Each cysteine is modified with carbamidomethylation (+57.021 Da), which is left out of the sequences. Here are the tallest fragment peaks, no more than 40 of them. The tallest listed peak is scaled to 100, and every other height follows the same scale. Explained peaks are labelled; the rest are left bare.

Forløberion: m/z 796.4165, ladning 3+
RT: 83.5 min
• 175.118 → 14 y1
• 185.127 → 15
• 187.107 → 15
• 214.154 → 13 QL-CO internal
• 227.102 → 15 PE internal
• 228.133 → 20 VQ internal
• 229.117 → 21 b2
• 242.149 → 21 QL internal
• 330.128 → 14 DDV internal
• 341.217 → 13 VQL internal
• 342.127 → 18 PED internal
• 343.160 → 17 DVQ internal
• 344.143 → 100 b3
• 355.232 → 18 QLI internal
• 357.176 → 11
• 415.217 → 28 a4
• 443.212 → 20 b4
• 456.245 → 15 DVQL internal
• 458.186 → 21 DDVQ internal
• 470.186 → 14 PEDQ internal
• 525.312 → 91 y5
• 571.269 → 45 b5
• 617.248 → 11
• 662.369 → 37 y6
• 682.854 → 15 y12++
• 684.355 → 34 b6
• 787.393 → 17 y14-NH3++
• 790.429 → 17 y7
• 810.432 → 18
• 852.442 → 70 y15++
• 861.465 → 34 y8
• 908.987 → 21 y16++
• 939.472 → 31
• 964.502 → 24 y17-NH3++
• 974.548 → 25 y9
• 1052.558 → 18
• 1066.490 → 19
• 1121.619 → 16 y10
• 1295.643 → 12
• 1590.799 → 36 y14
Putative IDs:
1) IDDVQLIPEDQFLAQHPGPVR	0.99
Modifications: none | Explained intensity: 85% | Backbone bonds with an ion: 14 of 20
Likely co-fragmented peptide: ALLNEIEGASITYAK, charge 2, m/z 796.93; its peaks: b2 185.127, y8 810.432, y9 939.472, y10 1052.558, y12 1295.643

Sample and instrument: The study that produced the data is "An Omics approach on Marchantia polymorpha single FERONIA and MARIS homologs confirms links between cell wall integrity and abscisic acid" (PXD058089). Sample organism: Marchantia polymorpha. The sample: run type: fraction series; material: thallus with rhizoids; pooled conditions: Tak-1, Tak-2, Mpfer-1, Mpmri-1; extract: strong cation exchange fractionation; fraction: SCX fraction 7. Cleavage enzyme: trypsin. Instrument: Q Exactive Plus (fragmentation by HCD).